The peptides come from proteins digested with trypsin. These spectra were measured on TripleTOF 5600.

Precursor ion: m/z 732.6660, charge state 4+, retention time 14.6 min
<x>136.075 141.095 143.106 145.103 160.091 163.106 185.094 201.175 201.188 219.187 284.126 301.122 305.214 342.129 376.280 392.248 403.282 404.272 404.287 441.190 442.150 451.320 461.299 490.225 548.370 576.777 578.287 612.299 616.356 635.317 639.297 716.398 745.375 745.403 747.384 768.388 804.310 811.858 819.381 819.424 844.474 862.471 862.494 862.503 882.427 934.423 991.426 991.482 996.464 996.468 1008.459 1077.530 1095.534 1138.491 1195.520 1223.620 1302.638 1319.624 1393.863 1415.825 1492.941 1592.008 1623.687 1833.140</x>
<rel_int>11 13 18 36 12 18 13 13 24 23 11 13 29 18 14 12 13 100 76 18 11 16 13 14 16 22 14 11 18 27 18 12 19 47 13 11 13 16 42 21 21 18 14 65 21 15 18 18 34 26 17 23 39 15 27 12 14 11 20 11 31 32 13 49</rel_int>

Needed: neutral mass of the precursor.
2926.635 Da [(m/z − 1.00728) × 4].

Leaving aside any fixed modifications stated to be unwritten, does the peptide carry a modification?
Yes, this peptide carries an iTRAQ 8-plex tag on the N-terminus, oxidation on M2, an iTRAQ 8-plex tag on K14 and an iTRAQ 8-plex tag on K19.

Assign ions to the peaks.
284.126 is int PGE, 305.214 is intact tag, 392.248 is b1, 451.320 is y1, 768.388 is b4, 844.474 is y5-18, 862.494 is y5, 882.427 is b5, 996.468 is b6, 1077.530 is b7-18, 1095.534 is b7, 1223.620 is b9, 1393.863 is y7, 1492.941 is y8, 1592.008 is y9, 1833.140 is y12

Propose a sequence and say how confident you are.
1. [+304.2054]-SM[+15.9949]TQNNVGALVVVK[+304.2054]PGEQK[+304.2054] | 99%

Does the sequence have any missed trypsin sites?
None were missed.